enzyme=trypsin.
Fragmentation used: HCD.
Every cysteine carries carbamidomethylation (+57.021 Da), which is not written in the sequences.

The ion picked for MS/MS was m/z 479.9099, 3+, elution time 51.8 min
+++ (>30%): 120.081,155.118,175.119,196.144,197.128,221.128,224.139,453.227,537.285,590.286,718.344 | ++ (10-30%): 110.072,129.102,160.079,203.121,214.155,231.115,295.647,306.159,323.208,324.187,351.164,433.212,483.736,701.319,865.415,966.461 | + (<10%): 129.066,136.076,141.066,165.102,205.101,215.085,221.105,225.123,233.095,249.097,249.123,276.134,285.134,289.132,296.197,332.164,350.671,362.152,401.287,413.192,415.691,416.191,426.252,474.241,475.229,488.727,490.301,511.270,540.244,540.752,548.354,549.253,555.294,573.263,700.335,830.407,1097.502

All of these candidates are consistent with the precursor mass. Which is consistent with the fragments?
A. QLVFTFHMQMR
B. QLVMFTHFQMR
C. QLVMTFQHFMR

Answer: C (QLVMTFQHFMR). Match counts for b and y ions: 4 for A, 7 for B and 12 for C.

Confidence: 99%
What each peak is:
* 175.12 = y1
* 306.16 = y2
* 453.23 = y3
* 590.29 = y4
* 295.65 = y4^2
* 718.34 = y5
* 865.42 = y6
* 433.21 = y6^2
* 966.46 = y7
* 483.74 = y7^2
* 1097.50 = y8
* 549.25 = y8^2
* 289.13 = y2-NH3
* 573.26 = y4-NH3
* 701.32 = y5-NH3
* 351.16 = y5-NH3^2
* 540.24 = y8-H2O^2
* 224.14 = b2-H2O
* 225.12 = b2-NH3
* 323.21 = b3-H2O
* 555.29 = b5-H2O
* 214.16 = a2
* 203.12 = int. VM-CO
* 205.10 = int. MT-CO
* 215.09 = int. MT-H2O
* 221.13 = int. TF-CO
* 231.12 = int. VM
* 233.10 = int. MT
* 249.12 = int. TF
* 276.13 = int. FQ
* 285.13 = int. HF
* 332.16 = int. VMT
* 413.19 = int. FQH
* 110.07 = immonium H
* 120.08 = immonium F